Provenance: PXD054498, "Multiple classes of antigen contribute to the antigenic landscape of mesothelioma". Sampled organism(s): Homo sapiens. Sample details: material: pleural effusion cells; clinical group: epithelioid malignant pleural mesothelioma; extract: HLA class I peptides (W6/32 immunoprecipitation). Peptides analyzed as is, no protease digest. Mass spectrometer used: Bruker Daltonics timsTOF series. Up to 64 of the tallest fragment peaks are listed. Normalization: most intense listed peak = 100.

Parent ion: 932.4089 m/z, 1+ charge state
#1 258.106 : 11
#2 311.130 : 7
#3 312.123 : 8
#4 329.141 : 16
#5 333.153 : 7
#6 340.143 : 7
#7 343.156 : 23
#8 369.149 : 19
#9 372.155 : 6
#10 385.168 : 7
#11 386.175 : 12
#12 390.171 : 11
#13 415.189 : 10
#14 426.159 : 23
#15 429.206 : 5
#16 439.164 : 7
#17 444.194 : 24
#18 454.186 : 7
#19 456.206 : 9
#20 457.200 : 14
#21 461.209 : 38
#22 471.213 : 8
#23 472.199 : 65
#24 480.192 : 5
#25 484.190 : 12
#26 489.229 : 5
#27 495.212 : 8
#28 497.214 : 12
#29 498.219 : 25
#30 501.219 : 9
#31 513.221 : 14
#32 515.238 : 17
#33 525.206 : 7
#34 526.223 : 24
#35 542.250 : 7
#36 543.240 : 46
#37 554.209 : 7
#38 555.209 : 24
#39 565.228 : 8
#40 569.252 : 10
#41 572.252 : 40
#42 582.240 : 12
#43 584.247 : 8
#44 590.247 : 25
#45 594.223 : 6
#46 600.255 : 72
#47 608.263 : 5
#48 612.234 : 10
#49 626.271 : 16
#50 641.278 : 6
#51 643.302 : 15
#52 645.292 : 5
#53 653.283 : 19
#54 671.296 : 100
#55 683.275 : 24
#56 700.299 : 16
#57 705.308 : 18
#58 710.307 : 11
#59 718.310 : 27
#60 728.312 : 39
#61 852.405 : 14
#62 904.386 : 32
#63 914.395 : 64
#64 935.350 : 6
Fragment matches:
b7 671.296
b6 600.255
b4 472.199
precursor-H2O 914.395
b5 543.240
y6-H2O 572.252
b8 728.312
y5 461.209
y7 718.310
y6 590.247
b3 343.156
b7-H2O 653.283
a5 515.238
y7-H2O 700.299
internal-QEA 329.141
a7 643.302
b6-H2O 582.240
y4 390.171
b8-H2O 710.307
internal-QE 258.106
y3 333.153
internal-QEA-H2O 311.130
b4-H2O 454.186
Matches: {"DVQEAGAGW": 0.99}
Monoisotopic mass: 931.4036 Da | Share of listed intensity explained: 59% | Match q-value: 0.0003 | Protein match: Tripartite motif-containing protein 14 (TRIM14, Q14142) | Residues: 327-335 | Order taken from the database: D1-V2